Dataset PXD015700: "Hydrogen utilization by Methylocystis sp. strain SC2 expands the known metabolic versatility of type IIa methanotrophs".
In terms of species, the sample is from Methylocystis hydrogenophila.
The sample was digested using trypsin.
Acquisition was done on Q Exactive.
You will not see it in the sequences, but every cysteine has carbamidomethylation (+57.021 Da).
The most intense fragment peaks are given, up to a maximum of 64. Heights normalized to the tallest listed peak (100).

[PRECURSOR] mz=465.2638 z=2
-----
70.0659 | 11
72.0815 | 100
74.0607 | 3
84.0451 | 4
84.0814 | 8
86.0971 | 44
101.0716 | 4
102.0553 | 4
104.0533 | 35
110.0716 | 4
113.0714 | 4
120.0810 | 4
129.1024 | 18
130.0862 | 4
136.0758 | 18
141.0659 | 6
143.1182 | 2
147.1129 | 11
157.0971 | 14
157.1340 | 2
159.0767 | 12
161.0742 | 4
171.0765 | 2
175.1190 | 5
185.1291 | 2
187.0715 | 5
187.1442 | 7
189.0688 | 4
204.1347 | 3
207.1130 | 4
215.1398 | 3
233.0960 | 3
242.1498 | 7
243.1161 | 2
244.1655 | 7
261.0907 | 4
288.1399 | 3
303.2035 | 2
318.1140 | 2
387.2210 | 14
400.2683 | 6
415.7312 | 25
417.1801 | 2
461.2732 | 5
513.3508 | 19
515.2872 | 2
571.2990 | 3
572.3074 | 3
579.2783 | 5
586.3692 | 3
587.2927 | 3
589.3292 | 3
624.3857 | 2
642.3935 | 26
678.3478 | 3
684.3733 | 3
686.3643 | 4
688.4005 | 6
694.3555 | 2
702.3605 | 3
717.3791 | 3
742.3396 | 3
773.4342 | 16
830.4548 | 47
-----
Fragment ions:
147.1129 → y1 +K
244.1655 → y2 +P
400.2683 → y3 +R
513.3508 → y4 +L
642.3935 → y5 +E
773.4342 → y6 +M
387.2210 → y6++
830.4548 → y7 +G
415.7312 → y7++
157.0971 → b2 +VG
288.1399 → b3 +M
417.1801 → b4 +E
686.3643 → b6 +LR
130.0862 → y1-NH3
624.3857 → y5-H2O
129.1024 → a2
161.0742 → int. GM-CO
189.0688 → int. GM
233.0960 → int. ME-CO
261.0907 → int. ME
318.1140 → int. GME
70.0659 → P immonium
72.0815 → V immonium
84.0451 → E-H2O immonium
84.0814 → K-NH3 immonium
86.0971 → L/I immonium
102.0553 → E immonium
104.0533 → M immonium
Best candidate: VGMELRPK
Match probability: 0.99
Other possibilities: none
Modifications: none
Calculated monoisotopic mass: 928.5164 Da
Mass error: -3.6 ppm
Explained intensity: 74%
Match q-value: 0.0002
Observed mass: 928.513 Da